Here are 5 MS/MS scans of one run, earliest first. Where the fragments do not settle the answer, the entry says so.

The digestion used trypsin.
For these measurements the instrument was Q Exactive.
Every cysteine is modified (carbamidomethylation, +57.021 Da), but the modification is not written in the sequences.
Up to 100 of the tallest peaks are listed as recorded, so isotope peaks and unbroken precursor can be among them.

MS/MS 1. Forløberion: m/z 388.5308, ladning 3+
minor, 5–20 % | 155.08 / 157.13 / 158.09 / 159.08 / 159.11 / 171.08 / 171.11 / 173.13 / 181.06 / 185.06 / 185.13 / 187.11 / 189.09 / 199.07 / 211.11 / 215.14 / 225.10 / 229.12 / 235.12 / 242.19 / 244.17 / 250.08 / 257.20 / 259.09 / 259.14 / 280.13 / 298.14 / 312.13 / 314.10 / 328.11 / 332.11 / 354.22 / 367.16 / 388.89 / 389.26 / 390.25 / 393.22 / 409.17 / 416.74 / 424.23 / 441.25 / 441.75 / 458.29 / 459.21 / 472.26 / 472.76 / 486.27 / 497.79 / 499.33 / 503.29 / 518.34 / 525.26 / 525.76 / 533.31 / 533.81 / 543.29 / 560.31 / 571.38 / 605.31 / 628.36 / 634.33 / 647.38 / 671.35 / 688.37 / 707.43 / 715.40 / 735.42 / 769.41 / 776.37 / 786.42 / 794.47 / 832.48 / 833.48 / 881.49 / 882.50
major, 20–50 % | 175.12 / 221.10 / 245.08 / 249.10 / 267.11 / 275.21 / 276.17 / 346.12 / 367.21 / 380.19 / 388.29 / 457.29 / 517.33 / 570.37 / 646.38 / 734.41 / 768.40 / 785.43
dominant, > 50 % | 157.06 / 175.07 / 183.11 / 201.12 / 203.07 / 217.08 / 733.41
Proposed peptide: SDEVSQ[Deamidated]ELKK
Certainty: near certain
Interpreted peaks: 733.41: y6+ | 203.07: b2+ | 175.07: a2+ | 346.12: SQ[Deamidated]E internal | 734.41: y6+ 13C | 275.21: y2+ | 517.33: y4+ | 646.38: y5+ | 367.21: y6++ | 832.48: y7+ | 332.11: b3+ | 459.21: SQ[Deamidated]EL internal | 472.26: y8-H2O++ | 499.33: y4-H2O+ | 257.20: y2-H2O+ | 185.06: b2-H2O+ | 735.42: y6+ 13C2 | 472.76: y8-H2O++ 13C | 518.34: y4+ 13C | 833.48: y7+ 13C | 416.74: y7++ | 715.40: y6-H2O+ | 647.38: y5+ 13C | 328.11: SQ[Deamidated]E-H2O internal | 628.36: y5-H2O+ | 314.10: b3-H2O+

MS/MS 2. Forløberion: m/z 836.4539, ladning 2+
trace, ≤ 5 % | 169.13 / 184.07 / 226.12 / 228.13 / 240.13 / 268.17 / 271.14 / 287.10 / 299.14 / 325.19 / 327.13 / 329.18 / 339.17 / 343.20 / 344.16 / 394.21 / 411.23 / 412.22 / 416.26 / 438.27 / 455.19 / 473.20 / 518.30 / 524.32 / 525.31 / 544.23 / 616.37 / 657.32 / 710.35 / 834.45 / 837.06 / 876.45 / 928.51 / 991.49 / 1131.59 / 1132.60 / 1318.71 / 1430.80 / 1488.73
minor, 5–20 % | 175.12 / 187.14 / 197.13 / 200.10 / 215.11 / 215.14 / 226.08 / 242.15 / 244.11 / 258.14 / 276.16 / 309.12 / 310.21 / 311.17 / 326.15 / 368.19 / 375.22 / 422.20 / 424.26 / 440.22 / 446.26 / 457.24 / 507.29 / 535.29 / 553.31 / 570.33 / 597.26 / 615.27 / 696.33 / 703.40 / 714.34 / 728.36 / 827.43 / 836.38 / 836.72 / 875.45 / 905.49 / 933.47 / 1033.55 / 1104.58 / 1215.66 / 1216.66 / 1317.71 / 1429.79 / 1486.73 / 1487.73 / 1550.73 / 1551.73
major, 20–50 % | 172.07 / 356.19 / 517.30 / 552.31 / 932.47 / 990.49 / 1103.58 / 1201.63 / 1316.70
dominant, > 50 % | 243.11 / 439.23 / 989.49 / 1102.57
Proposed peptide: IGGGDSVAAVEKAGLAEK
Certainty: toss-up
Interpreted peaks: 517.30: y5+ | 258.14: y2-H2O+ | 276.16: y2+ | 570.33: y6-H2O+ | 827.43: b10+ | 728.36: b9+ | 657.32: b8+ | 518.30: y5+ 13C | 710.35: b9-H2O+ | 329.18: y3-H2O+ | 228.13: b3+

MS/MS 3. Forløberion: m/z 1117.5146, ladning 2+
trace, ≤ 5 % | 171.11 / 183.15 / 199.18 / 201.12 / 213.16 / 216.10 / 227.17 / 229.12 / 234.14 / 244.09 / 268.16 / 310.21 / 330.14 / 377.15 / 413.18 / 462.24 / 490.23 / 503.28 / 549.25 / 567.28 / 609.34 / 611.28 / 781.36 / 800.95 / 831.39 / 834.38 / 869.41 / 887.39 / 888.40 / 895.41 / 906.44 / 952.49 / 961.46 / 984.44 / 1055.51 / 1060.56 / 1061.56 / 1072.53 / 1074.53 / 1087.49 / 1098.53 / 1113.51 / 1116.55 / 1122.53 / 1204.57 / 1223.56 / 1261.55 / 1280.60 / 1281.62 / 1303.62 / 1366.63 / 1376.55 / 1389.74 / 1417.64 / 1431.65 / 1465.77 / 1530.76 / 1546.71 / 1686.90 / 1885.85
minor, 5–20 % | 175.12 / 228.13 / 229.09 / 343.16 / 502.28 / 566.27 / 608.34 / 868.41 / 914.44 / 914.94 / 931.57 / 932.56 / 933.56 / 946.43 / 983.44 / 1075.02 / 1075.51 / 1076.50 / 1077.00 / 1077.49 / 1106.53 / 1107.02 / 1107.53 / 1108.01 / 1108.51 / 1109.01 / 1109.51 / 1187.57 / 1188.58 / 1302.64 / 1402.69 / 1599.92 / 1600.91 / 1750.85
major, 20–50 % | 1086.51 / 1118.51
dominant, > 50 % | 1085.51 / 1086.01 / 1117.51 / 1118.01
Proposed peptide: GGLDFLKDDENINSQPFM[Oxidation]R and a sodium ion in place of a proton (+21.982 Da), position not fixed by the fragments
Certainty: toss-up
Interpreted peaks: 1085.51: p-CH4SO++ | 1086.01: p-CH4SO++ 13C | 1117.51: p++ | 1118.01: p++ 13C | 1086.51: p-CH4SO++ 13C2 | 1118.51: p++ 13C2 | 175.12: y1+ | 914.44: y15-CH4SO++ | 983.44: b9+ | 1187.57: y10-CH4SO+ | 343.16: b4+ | 228.13: b3+ | 566.27: y4+ | 914.94: y15-CH4SO++ 13C | 868.41: b8+ | 1188.58: y10-CH4SO+ 13C | 946.43: y15++ | 502.28: y4-CH4SO+ | 462.24: a5+ | 895.41: y7+ | 490.23: b5+ | 1366.63: y11+ | 984.44: b9+ 13C | 503.28: y4-CH4SO+ 13C | 869.41: b8+ 13C | 549.25: y4-NH3+ | 1122.53: y9+ | 781.36: y6+

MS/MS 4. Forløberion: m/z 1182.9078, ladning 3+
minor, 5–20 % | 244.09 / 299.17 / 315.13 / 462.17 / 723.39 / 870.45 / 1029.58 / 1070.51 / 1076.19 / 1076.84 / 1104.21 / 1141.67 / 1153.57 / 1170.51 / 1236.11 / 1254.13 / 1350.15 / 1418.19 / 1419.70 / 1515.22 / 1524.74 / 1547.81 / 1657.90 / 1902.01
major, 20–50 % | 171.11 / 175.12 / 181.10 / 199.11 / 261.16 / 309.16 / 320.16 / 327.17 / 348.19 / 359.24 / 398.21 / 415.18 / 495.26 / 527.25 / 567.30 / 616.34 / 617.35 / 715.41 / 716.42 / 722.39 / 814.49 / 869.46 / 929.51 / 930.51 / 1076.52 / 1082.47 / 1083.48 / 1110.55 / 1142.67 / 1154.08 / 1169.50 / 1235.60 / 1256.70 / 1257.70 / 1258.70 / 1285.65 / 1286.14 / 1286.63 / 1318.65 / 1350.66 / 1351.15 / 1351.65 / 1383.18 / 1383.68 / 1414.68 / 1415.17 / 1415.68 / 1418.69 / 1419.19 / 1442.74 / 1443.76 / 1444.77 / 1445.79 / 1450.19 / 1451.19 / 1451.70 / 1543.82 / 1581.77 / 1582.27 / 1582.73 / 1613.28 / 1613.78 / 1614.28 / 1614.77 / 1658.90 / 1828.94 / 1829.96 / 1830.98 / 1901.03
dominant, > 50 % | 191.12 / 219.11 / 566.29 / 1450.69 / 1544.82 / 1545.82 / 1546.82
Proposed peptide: AFTPTQSEETYSMVTANRFWSQIFGVAFSNK at M+2
Certainty: likely
Not ruled out: AFTPTQSEETYSMVTAN[Deamidated]RFWSQIFGVAFSNK at M+1, long shot
A deamidated peptide is hard to tell from a heavier isotope of the unmodified one.
Interpreted peaks (top candidate): 219.11: b2+ | 566.29: y5+ | 191.12: a2+ | 1450.69: y25++ 13C | 327.17: PTQ internal | 1613.78: y28++ 13C | 1451.19: y25++ 13C2 | 1614.28: y28++ 13C2 | 722.39: y7+ | 869.46: y8+ | 348.19: y3+ | 309.16: PTQ-H2O internal | 320.16: b3+ | 495.26: y4+ | 1614.77: y28++ 13C3 | 1451.70: y25++ 13C3 | 1450.19: y25++ | 567.30: y5+ 13C | 1613.28: y28++ | 261.16: y2+ | 723.39: y7+ 13C | 870.45: y8+ 13C

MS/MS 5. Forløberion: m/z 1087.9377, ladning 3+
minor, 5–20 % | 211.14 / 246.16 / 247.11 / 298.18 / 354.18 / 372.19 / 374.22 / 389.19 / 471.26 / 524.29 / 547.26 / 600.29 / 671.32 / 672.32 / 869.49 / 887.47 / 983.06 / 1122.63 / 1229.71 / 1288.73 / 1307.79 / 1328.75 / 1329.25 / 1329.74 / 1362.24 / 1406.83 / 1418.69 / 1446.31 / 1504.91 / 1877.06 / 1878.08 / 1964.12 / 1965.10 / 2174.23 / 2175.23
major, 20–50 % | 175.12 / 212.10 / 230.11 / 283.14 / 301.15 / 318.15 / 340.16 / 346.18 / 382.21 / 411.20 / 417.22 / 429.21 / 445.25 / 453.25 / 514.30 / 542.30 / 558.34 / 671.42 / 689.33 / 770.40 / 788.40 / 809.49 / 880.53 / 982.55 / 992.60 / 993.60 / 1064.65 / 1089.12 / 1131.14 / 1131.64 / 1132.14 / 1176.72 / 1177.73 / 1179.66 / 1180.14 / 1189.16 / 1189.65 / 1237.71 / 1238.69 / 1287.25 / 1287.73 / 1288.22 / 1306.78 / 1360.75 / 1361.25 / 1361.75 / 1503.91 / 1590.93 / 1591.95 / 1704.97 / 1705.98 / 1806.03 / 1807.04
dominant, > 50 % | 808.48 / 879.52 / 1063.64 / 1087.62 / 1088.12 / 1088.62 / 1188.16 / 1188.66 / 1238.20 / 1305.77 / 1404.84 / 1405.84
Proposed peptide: unknown